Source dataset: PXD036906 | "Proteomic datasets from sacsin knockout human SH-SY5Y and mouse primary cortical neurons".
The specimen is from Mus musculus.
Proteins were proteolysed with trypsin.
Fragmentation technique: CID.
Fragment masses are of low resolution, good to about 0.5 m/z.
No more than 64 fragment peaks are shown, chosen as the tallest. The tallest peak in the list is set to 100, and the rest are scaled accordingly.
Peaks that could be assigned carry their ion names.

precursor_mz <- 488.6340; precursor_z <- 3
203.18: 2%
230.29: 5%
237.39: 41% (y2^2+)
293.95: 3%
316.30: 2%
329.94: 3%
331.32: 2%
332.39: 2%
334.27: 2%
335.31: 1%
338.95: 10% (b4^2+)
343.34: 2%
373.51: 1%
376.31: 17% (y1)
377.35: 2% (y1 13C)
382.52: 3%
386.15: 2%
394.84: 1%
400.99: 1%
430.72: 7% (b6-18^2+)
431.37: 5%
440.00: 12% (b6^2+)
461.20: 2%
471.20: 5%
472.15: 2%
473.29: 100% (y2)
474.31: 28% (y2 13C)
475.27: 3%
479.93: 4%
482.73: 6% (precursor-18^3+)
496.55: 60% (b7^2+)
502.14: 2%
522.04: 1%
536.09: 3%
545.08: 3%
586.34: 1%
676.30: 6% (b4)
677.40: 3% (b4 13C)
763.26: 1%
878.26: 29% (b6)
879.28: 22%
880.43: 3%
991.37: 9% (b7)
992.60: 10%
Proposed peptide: (+229.16)-LFSVSDLPK(+229.16) [99%]
Modified residues: a TMT 6/10/11-plex tag on the N-terminus and a TMT 6/10/11-plex tag on K9
Chemical formula: C63[13C]8H116N12[15N]2O18
Precursor mass error: +0.0 ppm
Bond coverage: 4 of 8
Observed mass: 1462.880 Da